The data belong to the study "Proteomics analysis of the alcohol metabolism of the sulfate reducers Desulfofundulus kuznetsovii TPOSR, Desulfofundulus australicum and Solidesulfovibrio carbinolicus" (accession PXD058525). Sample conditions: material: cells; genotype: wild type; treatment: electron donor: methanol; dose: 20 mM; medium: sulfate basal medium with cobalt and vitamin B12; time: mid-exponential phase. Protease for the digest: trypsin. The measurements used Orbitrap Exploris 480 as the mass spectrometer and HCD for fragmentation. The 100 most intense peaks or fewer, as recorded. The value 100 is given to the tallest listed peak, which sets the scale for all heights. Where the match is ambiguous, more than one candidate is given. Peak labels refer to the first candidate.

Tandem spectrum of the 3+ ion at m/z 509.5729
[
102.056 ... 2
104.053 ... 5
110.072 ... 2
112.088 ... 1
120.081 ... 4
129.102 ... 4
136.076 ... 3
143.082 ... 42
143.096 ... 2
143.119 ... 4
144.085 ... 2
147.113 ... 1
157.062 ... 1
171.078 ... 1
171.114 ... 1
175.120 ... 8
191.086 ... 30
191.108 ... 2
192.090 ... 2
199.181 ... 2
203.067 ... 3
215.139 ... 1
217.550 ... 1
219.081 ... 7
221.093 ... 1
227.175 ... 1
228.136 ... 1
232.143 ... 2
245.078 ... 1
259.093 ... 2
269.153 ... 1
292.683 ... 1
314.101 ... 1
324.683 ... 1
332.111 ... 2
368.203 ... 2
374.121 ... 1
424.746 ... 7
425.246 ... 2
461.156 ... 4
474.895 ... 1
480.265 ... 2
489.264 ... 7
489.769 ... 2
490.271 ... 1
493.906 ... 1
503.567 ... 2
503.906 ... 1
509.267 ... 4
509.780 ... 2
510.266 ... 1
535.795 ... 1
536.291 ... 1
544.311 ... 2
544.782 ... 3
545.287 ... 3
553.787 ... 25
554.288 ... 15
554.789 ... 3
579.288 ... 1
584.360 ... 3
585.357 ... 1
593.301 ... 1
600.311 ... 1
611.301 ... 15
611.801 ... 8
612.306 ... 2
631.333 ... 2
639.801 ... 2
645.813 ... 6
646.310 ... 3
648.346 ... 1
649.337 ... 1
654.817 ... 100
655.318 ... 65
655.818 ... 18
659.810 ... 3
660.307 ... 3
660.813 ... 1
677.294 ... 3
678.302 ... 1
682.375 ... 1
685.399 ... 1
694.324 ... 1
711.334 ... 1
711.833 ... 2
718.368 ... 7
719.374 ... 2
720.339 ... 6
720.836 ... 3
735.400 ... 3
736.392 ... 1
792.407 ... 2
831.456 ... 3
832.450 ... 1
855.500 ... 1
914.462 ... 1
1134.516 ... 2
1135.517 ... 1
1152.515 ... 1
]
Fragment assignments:
y1 +R 175.120
y5²⁺ 324.683
y6 +S 735.400
y6²⁺ 368.203
y7²⁺ +I 424.746
y8²⁺ +E 489.264
y9²⁺ +E 553.787
y10²⁺ +D 611.301
y11²⁺ +S 654.817
y12²⁺ +M 720.339
b2 +SM 219.081
y5-NH3 631.333
y6-NH3 718.368
y7-NH3 831.456
y8-H2O²⁺ 480.265
y9-H2O²⁺ 544.782
y11-H2O²⁺ 645.813
y12-H2O²⁺ 711.334
a2 191.086
prec-H2O³⁺ 503.567
internal-SD 203.067
internal-DE 245.078
internal-EE 259.093
internal-SDE-H2O 314.101
internal-SDE 332.111
internal-DEE 374.121
internal-SDEE 461.156
immonium E 102.056
immonium M 104.053
immonium R-NH3 112.088
a2 iso1 192.090
y7²⁺ iso1 425.246
y8²⁺ iso1 489.769
y8²⁺ iso2 490.271
prec-H2O³⁺ iso1 503.906
y9-H2O²⁺ iso1 545.287
y9²⁺ iso1 554.288
y9²⁺ iso2 554.789
y10²⁺ iso1 611.801
y10²⁺ iso2 612.306
y11-H2O²⁺ iso1 646.310
y11²⁺ iso1 655.318
y11²⁺ iso2 655.818
y12-H2O²⁺ iso1 711.833
y6-NH3 iso1 719.374
y12²⁺ iso1 720.836
Best hit: SMSDEEISSMVRR
Reliability: 99%
Matched intensity: 76%
Bonds covered: 9 of 12
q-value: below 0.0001
Protein: Transcriptional regulator (C3Y92_04355, A0A4P6HJ90)
Residues: 20-32
Neutral mass: 1525.697 Da